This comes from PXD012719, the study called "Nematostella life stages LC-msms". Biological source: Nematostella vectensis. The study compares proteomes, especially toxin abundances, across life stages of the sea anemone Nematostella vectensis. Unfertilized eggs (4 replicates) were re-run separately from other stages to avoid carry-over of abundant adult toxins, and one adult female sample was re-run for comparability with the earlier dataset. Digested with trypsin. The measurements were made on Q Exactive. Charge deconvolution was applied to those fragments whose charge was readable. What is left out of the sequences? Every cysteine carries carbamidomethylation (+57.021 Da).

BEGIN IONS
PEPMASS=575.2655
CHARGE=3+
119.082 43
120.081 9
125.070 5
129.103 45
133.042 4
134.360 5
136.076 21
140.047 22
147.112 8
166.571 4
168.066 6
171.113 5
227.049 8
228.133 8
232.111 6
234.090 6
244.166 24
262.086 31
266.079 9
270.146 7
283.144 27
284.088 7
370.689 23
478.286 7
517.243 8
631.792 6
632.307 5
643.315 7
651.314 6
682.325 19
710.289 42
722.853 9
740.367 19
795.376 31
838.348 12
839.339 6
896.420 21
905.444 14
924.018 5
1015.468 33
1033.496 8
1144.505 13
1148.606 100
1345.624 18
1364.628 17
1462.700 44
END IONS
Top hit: TCVTTQHTGSYAQNR - 99%
Modified residues: only the fixed ones
Molecular formula: C69H110N24O26S
Theoretical neutral mass: 1722.7744 Da
Precursor mass error: +0.2 ppm
Backbone bonds with an ion: 7 of 14
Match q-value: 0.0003
Protein: BTB domain-containing protein (NEMVEDRAFT_v1g243459, A7S7X7)
Order not fixed by the main ion series: T1-C2, T5-Q6, G9-S10, Y11-R15
Annotation:
1462.700,y13+
1015.468,y9-H2O+
795.376,y7+
262.086,b2+
896.420,y8+
136.076,imm Y
682.325,y12++
1345.624,y12-H2O+
1144.505,y10-NH3+
722.853,y13-H2O++
1033.496,y9+
517.243,y9++
234.090,a2+
631.792,y11++
651.314,y5+
133.042,imm C(cam)